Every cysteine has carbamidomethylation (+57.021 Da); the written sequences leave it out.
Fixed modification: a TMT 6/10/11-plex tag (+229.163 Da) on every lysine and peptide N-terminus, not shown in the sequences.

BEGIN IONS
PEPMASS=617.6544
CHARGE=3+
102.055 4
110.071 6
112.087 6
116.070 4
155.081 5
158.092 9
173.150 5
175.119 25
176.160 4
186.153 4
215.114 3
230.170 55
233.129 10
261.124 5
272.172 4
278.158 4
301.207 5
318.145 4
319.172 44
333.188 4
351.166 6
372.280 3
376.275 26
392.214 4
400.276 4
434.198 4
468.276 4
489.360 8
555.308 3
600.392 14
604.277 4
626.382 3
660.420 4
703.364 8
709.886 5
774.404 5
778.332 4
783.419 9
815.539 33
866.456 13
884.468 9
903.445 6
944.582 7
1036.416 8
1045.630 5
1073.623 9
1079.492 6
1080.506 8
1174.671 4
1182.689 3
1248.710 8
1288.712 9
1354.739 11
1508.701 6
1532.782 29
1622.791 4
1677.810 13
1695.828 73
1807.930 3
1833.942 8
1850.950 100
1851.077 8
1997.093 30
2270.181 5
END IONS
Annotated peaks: 175.119 = y1 | 319.172 = y3 | 434.198 = y4 | 778.332 = y7 | 1036.416 = y9 | 1508.701 = y11 | 815.539 = b3 | 944.582 = b4 | 1073.623 = b5 | 1174.671 = b6 | 1288.712 = b7 | 1532.782 = b9 | 158.092 = y1-NH3 | 215.114 = y2-NH3 | 1045.630 = a5 | 1850.950 = parent | 102.055 = E immonium | 112.087 = R-NH3 immonium | 230.170 = cleaved tag
Best match: LKDEETNEDSGR [almost certain, 99%]
Mods: only the fixed ones
Formula: C70[13C]8H129N19[15N]2O30
Monoisotopic mass: 1849.9423 Da
Error: -0.5 ppm
Organism: Homo sapiens

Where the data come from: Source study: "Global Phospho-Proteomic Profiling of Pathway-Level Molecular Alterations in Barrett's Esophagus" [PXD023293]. Source organism: Homo sapiens. Digestion enzyme: trypsin. Mass spectrometer used: Q Exactive HF-X. Note that fragments of known charge are reported as if singly charged.